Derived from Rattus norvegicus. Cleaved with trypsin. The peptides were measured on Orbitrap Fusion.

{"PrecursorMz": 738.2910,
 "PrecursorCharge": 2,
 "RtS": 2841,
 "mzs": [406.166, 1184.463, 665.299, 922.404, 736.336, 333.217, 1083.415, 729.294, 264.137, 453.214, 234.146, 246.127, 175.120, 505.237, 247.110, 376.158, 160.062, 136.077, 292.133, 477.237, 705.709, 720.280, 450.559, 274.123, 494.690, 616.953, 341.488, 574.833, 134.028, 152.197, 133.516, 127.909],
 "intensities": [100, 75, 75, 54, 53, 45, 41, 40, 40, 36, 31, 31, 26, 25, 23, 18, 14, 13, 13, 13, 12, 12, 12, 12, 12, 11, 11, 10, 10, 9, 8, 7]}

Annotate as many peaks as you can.
175.12 y1
453.21 y3
665.30 y5
736.34 y6
922.40 y8
1083.42 y9
1184.46 y10
292.13 b2
274.12 b2-H2O
376.16 b3-NH3
264.14 a2
729.29 precursor-H2O++
136.08 immonium Y

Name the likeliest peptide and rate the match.
1) QYTC(cm)GEAPDYDR	0.99

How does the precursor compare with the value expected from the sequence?
Compared with the calculated m/z (738.2908), the error amounts to +0.3 ppm.